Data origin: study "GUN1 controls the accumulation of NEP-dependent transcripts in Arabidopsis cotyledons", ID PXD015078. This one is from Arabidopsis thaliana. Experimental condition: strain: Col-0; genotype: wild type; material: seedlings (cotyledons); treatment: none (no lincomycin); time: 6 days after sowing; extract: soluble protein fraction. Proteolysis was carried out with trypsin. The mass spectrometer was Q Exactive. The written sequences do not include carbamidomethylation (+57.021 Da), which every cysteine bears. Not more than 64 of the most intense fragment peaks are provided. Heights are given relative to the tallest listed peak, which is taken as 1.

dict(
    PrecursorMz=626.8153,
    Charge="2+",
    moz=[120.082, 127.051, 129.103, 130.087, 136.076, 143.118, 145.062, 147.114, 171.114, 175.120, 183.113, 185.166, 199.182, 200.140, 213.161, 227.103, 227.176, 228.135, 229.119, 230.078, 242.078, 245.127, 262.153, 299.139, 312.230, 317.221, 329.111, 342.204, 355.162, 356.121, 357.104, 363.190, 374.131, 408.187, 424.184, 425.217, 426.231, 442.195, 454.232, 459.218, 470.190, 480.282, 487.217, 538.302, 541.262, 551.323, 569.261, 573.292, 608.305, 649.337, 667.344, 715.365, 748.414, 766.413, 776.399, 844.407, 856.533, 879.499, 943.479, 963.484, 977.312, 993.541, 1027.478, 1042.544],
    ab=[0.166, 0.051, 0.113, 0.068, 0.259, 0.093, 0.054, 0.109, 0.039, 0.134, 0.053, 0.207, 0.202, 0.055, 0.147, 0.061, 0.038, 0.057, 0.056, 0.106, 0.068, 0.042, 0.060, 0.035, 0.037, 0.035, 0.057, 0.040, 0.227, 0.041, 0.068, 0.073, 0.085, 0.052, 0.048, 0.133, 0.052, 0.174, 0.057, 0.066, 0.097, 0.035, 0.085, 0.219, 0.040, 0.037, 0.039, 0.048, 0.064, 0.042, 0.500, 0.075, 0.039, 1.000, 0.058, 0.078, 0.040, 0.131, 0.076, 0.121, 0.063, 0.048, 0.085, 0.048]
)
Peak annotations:
175.120,y1
262.153,y2
425.217,y3
538.302,y4
667.344,y5
766.413,y6
879.499,y7
993.541,y8
145.062,b2
374.131,b4
487.217,b5
245.127,y2-NH3
408.187,y3-NH3
649.337,y5-H2O
127.051,b2-H2O
242.078,b3-H2O
356.121,b4-H2O
357.104,b4-NH3
470.190,b5-NH3
569.261,b6-NH3
185.166,IV-CO internal
200.140,NI-CO internal
213.161,IV internal
228.135,NI internal
229.119,VE internal
230.078,DN internal
342.204,IVE internal
136.076,Y immonium
Proposed peptide: GSDNIVEIYSR (confidence 0.99)
Modifications: none
Formula: C53H85N15O20
Mass error: +5.2 ppm
Bonds covered: 9 of 10
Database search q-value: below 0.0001
Observed mass: 1251.616 Da
Order not shown by the fragments: G1-S2